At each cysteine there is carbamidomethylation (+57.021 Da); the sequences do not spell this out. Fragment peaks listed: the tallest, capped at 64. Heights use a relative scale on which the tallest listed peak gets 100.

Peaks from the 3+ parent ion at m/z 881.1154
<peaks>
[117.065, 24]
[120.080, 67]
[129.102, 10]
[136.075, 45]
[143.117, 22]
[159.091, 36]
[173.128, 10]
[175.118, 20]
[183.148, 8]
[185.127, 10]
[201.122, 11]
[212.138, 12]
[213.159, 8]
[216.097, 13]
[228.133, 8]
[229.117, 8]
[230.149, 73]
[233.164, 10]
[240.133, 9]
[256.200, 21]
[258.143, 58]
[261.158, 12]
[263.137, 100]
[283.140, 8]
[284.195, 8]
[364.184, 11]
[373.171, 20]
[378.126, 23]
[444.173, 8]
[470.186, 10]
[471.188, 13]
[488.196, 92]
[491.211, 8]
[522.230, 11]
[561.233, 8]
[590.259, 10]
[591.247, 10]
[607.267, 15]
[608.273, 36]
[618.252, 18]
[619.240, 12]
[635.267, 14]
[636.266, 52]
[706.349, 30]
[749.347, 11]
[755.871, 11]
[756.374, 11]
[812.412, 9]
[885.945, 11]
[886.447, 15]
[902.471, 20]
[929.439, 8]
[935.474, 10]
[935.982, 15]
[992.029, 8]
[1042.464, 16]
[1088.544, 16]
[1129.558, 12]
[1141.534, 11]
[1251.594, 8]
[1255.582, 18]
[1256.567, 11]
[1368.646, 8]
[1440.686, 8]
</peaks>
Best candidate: VSNTEQLVFIAALNVCHELAQER, probability 0.90
Elemental formula: C114H185N33O37S | Theoretical neutral mass: 2640.3330 Da | Cleavages seen: 10 of 22 | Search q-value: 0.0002 | Neutral mass: 2640.324 Da | Residues whose order the peaks leave open: V1-Q6, C16-E22
Matched peaks: 120.080 [imm(F)]; 175.118 [y1]; 283.140 [b3-H2O]; 364.184 [y6-H2O 2+]; 755.871 [y13 2+]; 756.374 [y13 2+ 13C]; 812.412 [y14 2+]; 885.945 [y15 2+]; 886.447 [y15 2+ 13C]; 935.474 [y16 2+]; 935.982 [y16 2+ 13C]; 992.029 [y17 2+]; 1042.464 [y8]; 1141.534 [y9]; 1255.582 [y10]; 1368.646 [y11]

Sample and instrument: The protein sample was treated with trypsin for digestion. MS instrument: Q Exactive HF | fragmentation: HCD.